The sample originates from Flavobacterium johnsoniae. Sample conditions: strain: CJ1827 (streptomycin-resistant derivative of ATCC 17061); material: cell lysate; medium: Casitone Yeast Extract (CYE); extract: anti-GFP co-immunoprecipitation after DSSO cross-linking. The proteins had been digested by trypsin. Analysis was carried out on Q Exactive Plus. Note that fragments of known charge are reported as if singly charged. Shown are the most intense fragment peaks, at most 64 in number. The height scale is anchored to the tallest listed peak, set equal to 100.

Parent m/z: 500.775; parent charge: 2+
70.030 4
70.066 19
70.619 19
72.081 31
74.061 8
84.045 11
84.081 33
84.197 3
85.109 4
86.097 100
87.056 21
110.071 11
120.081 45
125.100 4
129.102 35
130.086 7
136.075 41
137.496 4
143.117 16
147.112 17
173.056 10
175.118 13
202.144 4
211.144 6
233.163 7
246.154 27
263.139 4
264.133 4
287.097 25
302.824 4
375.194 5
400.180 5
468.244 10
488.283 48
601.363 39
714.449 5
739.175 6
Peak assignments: 175.118: y1+, 246.154: y2+, 375.194: y3+, 488.283: y4+, 601.363: y5+, 714.449: y6+, 173.056: b2+, 287.097: b3+, 400.180: b4+, 84.045: E-H2O immonium, 86.097: L/I immonium, 87.056: N immonium
Sequences that fit:
  DGNLIIEAR, secure
Mods: none
Elemental formula: C42H73N13O15
Calculated mass: 999.5349 Da
Explained intensity: 47%
Observed mass: 999.535 Da
Residues whose order the peaks leave open: D1-G2